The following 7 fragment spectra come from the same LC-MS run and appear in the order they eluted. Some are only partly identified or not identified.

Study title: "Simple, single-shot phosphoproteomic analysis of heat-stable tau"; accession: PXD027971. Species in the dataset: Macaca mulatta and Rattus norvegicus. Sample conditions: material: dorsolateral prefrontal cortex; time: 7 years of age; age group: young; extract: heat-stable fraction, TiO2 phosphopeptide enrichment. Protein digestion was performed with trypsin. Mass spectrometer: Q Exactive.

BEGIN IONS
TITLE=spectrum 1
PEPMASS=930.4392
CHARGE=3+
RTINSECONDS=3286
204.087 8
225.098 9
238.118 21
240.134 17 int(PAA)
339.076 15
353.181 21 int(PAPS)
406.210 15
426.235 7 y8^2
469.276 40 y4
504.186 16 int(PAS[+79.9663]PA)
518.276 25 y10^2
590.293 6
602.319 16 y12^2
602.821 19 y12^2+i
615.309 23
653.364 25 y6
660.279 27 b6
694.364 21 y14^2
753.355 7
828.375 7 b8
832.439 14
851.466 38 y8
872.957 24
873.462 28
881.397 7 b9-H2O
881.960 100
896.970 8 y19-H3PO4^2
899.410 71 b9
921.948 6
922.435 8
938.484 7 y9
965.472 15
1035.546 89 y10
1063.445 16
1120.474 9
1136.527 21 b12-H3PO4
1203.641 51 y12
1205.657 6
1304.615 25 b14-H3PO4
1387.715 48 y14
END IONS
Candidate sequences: {"ASDEKEPAAPAS[+79.9663]PAPSPAPSPTPSPPQK": 0.90}
Formula: C118H186N31O45P; Precursor error: +0.0 ppm; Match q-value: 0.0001

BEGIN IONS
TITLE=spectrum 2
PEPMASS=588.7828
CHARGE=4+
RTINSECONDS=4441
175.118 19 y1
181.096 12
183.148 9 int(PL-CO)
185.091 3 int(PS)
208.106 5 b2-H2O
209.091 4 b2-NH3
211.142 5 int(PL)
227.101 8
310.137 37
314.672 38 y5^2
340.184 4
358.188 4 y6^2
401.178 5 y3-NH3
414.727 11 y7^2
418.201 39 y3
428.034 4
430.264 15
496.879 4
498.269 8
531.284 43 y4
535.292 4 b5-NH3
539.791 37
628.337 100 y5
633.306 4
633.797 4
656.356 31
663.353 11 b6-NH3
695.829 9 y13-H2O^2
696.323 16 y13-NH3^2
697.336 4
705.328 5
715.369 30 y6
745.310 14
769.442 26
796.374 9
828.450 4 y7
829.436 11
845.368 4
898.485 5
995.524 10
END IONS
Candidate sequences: {"QPGLRQPS[+79.9663]PSHDGSLSPLQDR": 0.35, "QPGLRQPSPSHDGS[+79.9663]LSPLQDR": 0.30, "QPGLRQPSPS[+79.9663]HDGSLSPLQDR": 0.25}
The fragments leave the site open.

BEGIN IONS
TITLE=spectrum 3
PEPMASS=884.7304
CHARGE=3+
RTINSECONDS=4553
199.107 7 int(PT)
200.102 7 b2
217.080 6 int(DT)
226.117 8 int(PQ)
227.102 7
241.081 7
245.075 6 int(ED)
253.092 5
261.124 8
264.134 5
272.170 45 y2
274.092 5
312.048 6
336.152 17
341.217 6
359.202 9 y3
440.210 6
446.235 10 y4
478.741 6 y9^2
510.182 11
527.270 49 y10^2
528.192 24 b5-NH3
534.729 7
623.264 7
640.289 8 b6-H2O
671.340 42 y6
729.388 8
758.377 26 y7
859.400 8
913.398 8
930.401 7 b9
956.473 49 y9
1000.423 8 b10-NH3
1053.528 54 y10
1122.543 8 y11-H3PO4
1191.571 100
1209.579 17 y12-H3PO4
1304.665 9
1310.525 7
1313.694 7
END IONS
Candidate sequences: {"QAEDTISNASSQLSS[+79.9663]PPTSPQSSPR": 0.75, "QAEDTISNASSQLS[+79.9663]SPPTSPQSSPR": 0.10}
The fragments leave the site open.

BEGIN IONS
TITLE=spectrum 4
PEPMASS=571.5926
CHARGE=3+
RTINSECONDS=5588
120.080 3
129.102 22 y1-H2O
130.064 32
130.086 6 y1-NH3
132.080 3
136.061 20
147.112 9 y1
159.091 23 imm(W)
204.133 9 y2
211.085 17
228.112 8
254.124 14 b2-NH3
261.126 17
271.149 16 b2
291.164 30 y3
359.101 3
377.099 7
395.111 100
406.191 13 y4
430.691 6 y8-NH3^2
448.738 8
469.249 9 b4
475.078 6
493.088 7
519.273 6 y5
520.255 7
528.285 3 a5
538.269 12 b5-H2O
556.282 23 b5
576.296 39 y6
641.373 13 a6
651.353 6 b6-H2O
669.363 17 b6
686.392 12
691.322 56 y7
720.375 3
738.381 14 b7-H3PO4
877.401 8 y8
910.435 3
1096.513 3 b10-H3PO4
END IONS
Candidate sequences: {"NRPTSIS[+79.9663]WDGLDSGK": 0.95}
Formula: C69H110N21O28P; Precursor error: -0.4 ppm; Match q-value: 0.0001

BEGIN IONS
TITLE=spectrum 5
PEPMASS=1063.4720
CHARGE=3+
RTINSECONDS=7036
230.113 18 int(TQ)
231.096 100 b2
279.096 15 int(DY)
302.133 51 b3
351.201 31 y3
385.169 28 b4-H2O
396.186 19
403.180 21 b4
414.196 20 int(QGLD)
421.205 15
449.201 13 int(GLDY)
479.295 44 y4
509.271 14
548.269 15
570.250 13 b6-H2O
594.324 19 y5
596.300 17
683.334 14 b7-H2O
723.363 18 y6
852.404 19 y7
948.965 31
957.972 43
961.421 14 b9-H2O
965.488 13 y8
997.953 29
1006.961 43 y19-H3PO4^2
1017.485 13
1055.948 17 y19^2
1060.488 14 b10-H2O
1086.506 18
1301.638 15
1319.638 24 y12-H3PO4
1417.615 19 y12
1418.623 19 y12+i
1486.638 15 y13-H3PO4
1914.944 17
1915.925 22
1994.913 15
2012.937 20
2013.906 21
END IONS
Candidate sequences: {"TEATQGLDYVPSAGTIS[+79.9663]PTS[+79.9663]SLEEDKGFK": 0.35, "TEATQGLDYVPSAGTIS[+79.9663]PTSS[+79.9663]LEEDKGFK": 0.30, "TEATQGLDYVPSAGTIS[+79.9663]PT[+79.9663]SSLEEDKGFK": 0.20}
The fragments leave the site open.

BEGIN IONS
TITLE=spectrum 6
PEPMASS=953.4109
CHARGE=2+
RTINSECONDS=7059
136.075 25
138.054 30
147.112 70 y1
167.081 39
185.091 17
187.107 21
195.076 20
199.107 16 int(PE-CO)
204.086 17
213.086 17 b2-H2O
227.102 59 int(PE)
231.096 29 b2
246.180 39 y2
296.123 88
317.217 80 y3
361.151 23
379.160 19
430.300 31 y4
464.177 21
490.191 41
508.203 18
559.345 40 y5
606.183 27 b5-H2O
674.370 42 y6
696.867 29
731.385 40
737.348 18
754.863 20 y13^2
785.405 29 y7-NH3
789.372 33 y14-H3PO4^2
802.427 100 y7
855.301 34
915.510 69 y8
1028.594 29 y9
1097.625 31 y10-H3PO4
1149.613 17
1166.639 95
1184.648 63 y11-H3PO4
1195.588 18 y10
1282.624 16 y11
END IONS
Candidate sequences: {"ETS[+79.9663]PESS[+79.9663]LIQDEIAVK": 0.95}
Formula: C74H126N18O36P2; Precursor error: +0.8 ppm; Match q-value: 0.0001

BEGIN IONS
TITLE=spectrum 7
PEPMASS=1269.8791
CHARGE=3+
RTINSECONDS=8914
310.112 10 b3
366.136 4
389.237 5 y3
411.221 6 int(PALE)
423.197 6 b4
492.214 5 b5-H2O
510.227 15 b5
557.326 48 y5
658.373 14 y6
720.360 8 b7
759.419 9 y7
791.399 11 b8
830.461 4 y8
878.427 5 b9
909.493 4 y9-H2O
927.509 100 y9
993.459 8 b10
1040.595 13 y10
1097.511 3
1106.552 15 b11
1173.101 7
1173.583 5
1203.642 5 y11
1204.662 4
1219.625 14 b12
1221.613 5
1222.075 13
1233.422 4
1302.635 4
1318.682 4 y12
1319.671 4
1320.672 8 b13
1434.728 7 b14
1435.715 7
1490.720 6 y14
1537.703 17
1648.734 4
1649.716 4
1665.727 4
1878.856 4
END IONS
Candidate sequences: {"GHDLSPLASDILTNTS[+79.9663]GS[+79.9663]M[+15.9949]DEGDDYLPATTPALEK": 0.55, "GHDLSPLASDILTNT[+79.9663]S[+79.9663]GSM[+15.9949]DEGDDYLPATTPALEK": 0.20, "GHDLSPLASDILTNT[+79.9663]SGS[+79.9663]M[+15.9949]DEGDDYLPATTPALEK": 0.20}
The fragments leave the site open.